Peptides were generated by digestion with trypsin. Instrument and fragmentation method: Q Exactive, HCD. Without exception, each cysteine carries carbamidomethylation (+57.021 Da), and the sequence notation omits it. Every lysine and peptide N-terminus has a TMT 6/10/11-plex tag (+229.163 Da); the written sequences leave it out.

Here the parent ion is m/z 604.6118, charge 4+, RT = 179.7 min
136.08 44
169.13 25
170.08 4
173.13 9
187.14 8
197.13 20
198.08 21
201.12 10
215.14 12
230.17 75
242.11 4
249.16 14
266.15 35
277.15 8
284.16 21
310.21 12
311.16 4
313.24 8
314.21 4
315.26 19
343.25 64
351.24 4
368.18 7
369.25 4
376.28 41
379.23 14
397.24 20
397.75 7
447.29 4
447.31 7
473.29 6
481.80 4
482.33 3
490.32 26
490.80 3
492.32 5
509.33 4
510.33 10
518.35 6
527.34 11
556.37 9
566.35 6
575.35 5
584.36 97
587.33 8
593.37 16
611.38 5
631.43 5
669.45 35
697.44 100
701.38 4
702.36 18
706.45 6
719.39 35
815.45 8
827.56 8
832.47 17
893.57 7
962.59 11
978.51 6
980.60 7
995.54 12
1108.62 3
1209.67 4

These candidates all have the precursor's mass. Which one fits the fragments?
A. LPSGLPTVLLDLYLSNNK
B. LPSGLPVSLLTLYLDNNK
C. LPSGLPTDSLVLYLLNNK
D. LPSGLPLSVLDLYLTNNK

Final answer: B, LPSGLPVSLLTLYLDNNK.

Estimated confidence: 99%
Peak labels: 697.44 is b5, 584.36 is b4, 230.17 is cleaved tag, 343.25 is b1, 136.08 is imm. Y, 376.28 is y1, 669.45 is a5, 719.39 is y4, 266.15 is int PVS-H2O, 490.32 is y2, 169.13 is int PV-CO, 284.16 is int PVS, 397.24 is int LPVS, 197.13 is int PV, 315.26 is a1, 702.36 is y4-NH3, 832.47 is y5, 249.16 is int LY-CO, 310.21 is int LPV, 995.54 is y6, 215.14 is int LT, 962.59 is b8-H2O, 527.34 is b3, 201.12 is int SL, 510.33 is int PVSLL, 556.37 is a4, 173.13 is int SL-CO, 187.14 is int LT-CO, 587.33 is y3-NH3, 815.45 is y5-NH3, 277.15 is int LY, 893.57 is b7, 980.60 is b8, 566.35 is b4-H2O, 473.29 is y2-NH3, 978.51 is y6-NH3, 611.38 is int PVSLLT, 509.33 is b3-H2O, 242.11 is int PSG, 1209.67 is y8, 314.21 is int SLL, 701.38 is y4-H2O, 1108.62 is y7